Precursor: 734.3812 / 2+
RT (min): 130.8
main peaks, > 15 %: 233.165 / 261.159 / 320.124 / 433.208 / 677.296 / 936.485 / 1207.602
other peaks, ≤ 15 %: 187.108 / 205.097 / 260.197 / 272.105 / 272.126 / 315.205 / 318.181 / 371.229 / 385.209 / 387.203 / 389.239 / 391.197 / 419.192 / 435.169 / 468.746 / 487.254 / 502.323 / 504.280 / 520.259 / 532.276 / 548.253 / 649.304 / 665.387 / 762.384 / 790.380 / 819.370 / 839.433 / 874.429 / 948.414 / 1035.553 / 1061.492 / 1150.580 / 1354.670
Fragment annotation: y2 +LK at 260.197; y3 +E at 389.239; y6 +M(+57.02)YV at 839.433; y7 +P at 936.485; y7++ at 468.746; y8 +V at 1035.553; y9 +D at 1150.580; y10 +G at 1207.602; y11 +F at 1354.670; b2 +LF at 261.159; b3 +G at 318.181; b4 +D at 433.208; b5 +V at 532.276; y3-H2O at 371.229; a2 at 233.165; a5 at 504.280; internal FG at 205.097; internal GDV at 272.126; internal FGD at 320.124; internal FGDV at 419.192; internal VPM(+57.02)Y at 548.253; internal PM(+57.02)YVE at 677.296; internal PM(+57.02)YVEL at 790.380
Candidate: LFGDVPM(+57.02)YVELK
Confidence: 75%
Other contenders: none of these (25%)

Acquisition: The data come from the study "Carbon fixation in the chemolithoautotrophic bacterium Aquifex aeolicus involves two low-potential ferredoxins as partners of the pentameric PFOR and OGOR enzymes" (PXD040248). The sample was sourced from Aquifex aeolicus. The sample: strain: VF5; material: cells; medium: SME mineral medium with H2/CO2 and thiosulfate; time: late exponential phase; extract: soluble fraction. The digestion used trypsin. MS2 spectra: HCD, acquired on Q Exactive.